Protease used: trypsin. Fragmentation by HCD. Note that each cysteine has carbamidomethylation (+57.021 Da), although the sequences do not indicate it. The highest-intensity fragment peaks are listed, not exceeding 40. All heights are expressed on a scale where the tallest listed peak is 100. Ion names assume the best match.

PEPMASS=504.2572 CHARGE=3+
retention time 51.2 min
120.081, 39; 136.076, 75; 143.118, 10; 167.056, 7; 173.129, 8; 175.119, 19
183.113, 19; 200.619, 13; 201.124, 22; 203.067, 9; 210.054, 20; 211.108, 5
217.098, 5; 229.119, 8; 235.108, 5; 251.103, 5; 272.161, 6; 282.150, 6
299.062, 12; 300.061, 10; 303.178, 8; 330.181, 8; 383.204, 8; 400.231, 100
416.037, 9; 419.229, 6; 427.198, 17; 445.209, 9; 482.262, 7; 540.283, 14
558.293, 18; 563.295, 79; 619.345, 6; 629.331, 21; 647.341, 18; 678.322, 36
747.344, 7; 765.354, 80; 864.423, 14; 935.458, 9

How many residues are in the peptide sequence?
Residue count: 13.

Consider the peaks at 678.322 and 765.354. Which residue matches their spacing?
Taking the difference yields 87.032, in agreement with serine (S), residue mass 87.032.

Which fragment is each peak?
y1 +R (175.119) | y2 +Q (303.178) | y3 +P (400.231) | y3++ (200.619) | y4 +Y (563.295) | y4++ (282.150) | y5 +D (678.322) | y6 +S (765.354) | y7 +V (864.423) | y8 +A (935.458) | b2 +EV (229.119) | b6 (647.341) | y3-NH3 (383.204) | y6-H2O (747.344) | b2-H2O (211.108) | b4-H2O (445.209) | b5-H2O (558.293) | b6-H2O (629.331) | a2 (201.124) | a6 (619.345) | internal-SD (203.067) | internal-FS-H2O (217.098) | internal-FS (235.108) | internal-SLA (272.161) | internal-FSLA (419.229) | F immonium (120.081) | Y immonium (136.076)

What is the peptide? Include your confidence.
EVFSLAVSDYPQR (99%)

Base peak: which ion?
m/z: 400.231 | Ion: y3 | Description: the last 3 residues (PQR), charge 1+

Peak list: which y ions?
y1, y2, y3, y4, y5, y6, y7 and y8.